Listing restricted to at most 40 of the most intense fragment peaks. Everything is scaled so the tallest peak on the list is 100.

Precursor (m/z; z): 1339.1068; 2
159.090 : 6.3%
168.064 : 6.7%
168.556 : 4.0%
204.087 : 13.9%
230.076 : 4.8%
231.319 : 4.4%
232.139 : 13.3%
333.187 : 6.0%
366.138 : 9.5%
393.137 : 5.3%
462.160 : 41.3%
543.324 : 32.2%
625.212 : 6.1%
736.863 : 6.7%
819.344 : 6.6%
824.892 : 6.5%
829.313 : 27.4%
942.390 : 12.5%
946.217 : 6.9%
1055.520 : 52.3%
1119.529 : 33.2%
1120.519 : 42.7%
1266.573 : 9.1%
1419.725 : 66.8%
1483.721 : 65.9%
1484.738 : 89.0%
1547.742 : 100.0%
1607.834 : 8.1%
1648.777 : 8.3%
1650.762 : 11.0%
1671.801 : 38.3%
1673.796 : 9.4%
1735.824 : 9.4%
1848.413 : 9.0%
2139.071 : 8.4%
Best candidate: NDYSYWLSTPALM[Oxidation]PMNM[Dioxidation]APITGR, probability 0.50; else NDYSYWLSTPALM[Oxidation]PM[Dioxidation]NMAPITGR, probability 0.35; else another sequence or form, probability 0.15
Positional isomers that this scan does not fully resolve.
From protein: Collagen alpha-3(IV) chain (COL4A3, Q01955)
Residues: 1517-1539
Observed mass: 2676.199 Da
Fragment matches, assuming the first: 159.090: imm. W, 230.076: b2+, 232.139: y2+, 333.187: y3+, 393.137: b3+, 462.160: b4-H2O+, 543.324: y5+, 824.892: y15++, 829.313: b6+, 942.390: b7+, 1119.529: y10+, 1266.573: y11+, 1547.742: y14+, 1648.777: y15+, 1735.824: y16+

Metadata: Origin (species): Homo sapiens. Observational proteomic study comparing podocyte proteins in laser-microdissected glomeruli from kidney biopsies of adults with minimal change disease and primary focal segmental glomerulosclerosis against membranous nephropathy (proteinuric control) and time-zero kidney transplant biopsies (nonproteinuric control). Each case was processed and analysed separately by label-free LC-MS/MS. Experimental condition: material: kidney glomeruli (laser-microdissected, FFPE biopsy); clinical group: control (time zero kidney transplant). Digested with trypsin. The mass spectrometer used for acquisition was Q Exactive.